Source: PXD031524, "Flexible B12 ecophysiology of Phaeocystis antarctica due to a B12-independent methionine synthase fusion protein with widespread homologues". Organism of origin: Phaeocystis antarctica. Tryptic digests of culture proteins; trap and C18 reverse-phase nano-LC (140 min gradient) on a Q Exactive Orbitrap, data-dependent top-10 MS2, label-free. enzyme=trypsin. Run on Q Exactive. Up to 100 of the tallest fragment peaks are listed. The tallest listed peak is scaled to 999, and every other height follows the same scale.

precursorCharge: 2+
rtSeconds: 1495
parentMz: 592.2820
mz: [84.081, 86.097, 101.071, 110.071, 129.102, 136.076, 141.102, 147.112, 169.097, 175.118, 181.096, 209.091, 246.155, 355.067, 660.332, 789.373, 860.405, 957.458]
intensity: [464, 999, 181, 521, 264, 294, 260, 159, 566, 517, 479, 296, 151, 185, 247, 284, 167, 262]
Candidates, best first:
  EPPAEDAVEAR 99%
Formula: C49H78N14O20
Precursor error: -1.9 ppm
Share of listed intensity explained: 31%
Backbone bonds with an ion: 6 of 10
Protein's organism: Phaeocystis antarctica
Neutral mass: 1182.549 Da
Identified fragments:
ion	m/z
y(1)	175.118
b(2)-H2O	209.091
y(7)	789.373
y(9)	957.458
y(6)	660.332
y(8)	860.405
y(2)	246.155